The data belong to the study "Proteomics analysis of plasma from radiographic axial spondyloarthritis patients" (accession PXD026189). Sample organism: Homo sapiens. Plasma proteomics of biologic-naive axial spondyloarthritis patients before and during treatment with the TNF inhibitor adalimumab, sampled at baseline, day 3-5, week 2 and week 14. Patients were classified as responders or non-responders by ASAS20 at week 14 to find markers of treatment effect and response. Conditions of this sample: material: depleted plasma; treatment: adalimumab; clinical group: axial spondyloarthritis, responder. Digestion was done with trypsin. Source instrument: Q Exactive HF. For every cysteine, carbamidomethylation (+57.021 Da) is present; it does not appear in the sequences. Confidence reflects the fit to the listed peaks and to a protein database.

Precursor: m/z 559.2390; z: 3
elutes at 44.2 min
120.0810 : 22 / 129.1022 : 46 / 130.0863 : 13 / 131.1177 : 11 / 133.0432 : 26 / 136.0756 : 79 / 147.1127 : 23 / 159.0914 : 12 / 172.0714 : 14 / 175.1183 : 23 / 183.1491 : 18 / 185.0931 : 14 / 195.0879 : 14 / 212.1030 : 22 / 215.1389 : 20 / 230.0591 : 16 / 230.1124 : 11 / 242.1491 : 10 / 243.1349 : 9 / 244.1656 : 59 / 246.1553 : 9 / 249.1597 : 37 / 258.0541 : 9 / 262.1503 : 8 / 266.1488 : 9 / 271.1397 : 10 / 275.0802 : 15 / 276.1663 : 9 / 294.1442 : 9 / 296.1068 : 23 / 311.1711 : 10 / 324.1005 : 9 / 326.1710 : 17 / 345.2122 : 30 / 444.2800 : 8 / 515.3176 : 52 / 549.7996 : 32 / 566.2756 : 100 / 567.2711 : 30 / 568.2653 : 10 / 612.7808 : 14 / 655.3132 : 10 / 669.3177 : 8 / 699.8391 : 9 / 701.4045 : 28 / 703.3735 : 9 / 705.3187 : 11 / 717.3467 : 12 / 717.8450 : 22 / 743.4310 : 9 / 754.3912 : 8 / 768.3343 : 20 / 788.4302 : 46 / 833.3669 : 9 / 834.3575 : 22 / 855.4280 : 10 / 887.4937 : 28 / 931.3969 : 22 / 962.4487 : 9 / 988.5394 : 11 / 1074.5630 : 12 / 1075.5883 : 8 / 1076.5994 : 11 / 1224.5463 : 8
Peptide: CNYLGHYSDPMYR - probable, 90%
Modifications: only the fixed ones
Chemical formula: C73H102N20O22S2
Calculated monoisotopic mass: 1674.6919 Da
Source protein: Thrombospondin-1 (THBS1, P07996)
Location: 663-675
Observed mass: 1674.695 Da
Residues the ladder does not order: C1-N2, Y3-H6, S8-D9, P10-Y12
Fragment annotation:
mz,ion
133.0432,a1
136.0756,immonium Y
175.1183,y1
258.0541,b2-NH3
275.0802,b2
566.2756,y4
768.3343,y6
931.3969,y7